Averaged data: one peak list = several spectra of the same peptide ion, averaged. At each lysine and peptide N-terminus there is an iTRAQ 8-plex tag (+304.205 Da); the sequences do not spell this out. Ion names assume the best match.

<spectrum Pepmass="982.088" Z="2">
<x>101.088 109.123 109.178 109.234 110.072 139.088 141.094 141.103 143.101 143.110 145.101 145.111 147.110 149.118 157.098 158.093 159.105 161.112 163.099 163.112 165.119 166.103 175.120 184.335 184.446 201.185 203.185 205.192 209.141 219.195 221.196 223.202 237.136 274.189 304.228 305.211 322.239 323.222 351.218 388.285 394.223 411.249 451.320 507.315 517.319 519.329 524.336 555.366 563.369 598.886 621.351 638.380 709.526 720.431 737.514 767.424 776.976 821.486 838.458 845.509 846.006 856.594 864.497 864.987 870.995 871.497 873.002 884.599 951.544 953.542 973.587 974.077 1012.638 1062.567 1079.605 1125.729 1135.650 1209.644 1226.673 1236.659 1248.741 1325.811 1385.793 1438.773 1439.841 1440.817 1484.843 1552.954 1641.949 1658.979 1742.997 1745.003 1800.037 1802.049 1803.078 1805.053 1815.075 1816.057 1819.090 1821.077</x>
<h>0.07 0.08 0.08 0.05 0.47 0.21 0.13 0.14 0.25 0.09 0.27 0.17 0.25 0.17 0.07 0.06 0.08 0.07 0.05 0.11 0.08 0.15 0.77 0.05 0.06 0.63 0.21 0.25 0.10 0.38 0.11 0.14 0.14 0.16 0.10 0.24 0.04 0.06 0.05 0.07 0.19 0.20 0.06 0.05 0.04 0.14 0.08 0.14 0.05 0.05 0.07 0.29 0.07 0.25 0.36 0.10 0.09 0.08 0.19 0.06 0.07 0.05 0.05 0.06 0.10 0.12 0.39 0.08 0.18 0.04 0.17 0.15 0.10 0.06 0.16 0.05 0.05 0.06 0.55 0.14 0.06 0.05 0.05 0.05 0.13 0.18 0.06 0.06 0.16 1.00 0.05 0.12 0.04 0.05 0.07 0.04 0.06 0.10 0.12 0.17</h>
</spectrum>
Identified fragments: [(175.12, "y1+ +R"), (274.19, "y2+ +V"), (411.25, "y3+ +H"), (524.34, "y4+ +I"), (638.38, "y5+ +N"), (767.42, "y6+ +E"), (838.46, "y7+ +A"), (951.54, "y8+ +L"), (1079.61, "y9+ +Q"), (1226.67, "y10+ +F"), (737.51, "b1+ +K"), (884.60, "b2+ +F"), (1012.64, "b3+ +Q"), (1125.73, "b4+ +L"), (598.89, "b5++ +A"), (1325.81, "b6+ +E"), (1439.84, "b7+ +N"), (720.43, "b7++"), (1552.95, "b8+ +I"), (776.98, "b8++"), (845.51, "b9++ +H"), (158.09, "y1-NH3+"), (394.22, "y3-NH3+"), (507.32, "y4-NH3+"), (621.35, "y5-NH3+"), (1062.57, "y9-NH3+"), (1209.64, "y10-NH3+"), (709.53, "a1+"), (856.59, "a2+"), (973.59, "p-NH3++"), (110.07, "immonium H"), (305.21, "whole tag"), (846.01, "b9++ iso1"), (974.08, "p-NH3++ iso1")]
Putative IDs: {"KFQLAENIHVR": 0.99}
PTMs: only the fixed ones; Monoisotopic mass: 1962.1624 Da; Intensity explained: 39%; Bonds covered: 10 of 10; From protein: Small heat shock protein IbpA (ibpA, P0C054); Taxon: Escherichia coli; Residues whose order the peaks leave open: none

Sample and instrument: Sample origin: Escherichia coli. Note that fragmentation was by HCD.